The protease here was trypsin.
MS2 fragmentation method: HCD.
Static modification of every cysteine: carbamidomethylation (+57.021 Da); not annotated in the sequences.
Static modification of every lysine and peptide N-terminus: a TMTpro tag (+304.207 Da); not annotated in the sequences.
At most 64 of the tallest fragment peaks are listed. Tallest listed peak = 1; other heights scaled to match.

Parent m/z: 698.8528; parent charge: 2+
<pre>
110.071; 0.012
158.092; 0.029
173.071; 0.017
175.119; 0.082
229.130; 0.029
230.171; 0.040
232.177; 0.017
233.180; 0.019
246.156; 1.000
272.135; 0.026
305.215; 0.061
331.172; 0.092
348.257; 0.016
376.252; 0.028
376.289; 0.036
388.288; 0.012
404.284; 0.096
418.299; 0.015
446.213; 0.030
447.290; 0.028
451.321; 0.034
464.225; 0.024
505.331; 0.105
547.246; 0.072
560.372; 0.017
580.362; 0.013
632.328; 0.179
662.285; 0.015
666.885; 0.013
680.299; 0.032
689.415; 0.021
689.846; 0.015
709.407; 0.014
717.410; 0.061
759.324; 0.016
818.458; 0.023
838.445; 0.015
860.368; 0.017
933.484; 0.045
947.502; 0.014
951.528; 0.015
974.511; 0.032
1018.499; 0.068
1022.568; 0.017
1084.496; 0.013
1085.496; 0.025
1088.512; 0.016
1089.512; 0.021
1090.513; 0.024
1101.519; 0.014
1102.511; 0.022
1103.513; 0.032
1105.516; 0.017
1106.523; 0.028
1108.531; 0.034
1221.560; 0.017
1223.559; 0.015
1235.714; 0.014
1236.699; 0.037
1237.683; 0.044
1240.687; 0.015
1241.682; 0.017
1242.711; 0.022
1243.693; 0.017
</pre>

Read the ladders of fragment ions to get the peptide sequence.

Charge 2+ and m/z 698.8528 put the neutral mass of the precursor at 1395.691 Da.

The y series goes from the C-terminus, and its starting value is water plus a proton (19.018):
y1 175.119: +156.101 = R
y2 246.156: +71.037 = A
y(n) 464.225: +218.069 = a gap (could be A + M(+15.99), or M + S, in either order)
y(n) 680.299: +216.074 = a gap (could be D + T, or E + S, in either order)
Intact peptide (MH+) less the final y ion: 716.40 = an unread stretch

Stepping through the b ions from the N-terminus, beginning from a proton (1.007):
b1 404.284: +403.277 = V with the terminal +304.21
b2 505.331: +101.047 = T
b4 717.410: +212.079 = a gap (could be D + P, in either order)
b5 818.458: +101.048 = T
b6 933.484: +115.026 = D
Whole peptide (MH+, less water) minus the last b ion: 445.20 = an unread stretch

Sequence with mass gaps: VT[212.079]TD[218.069]AR.

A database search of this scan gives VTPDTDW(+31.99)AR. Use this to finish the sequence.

212.079 Da is PD, whose residues add up to 212.080.
218.069 Da is W(+31.99), whose residues add up to 218.069.
The peptide's calculated mass is 1395.695 Da.

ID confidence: 90%
Marked peaks: 175.119 y1; 246.156 y2; 464.225 y3; 680.299 y5; 404.284 b1; 505.331 b2; 717.410 b4; 818.458 b5; 933.484 b6; 158.092 y1-NH3; 229.130 y2-NH3; 446.213 y3-H2O; 662.285 y5-H2O; 376.289 a1; 689.415 a4; 689.846 prec-H2O 2+; 305.215 intact tag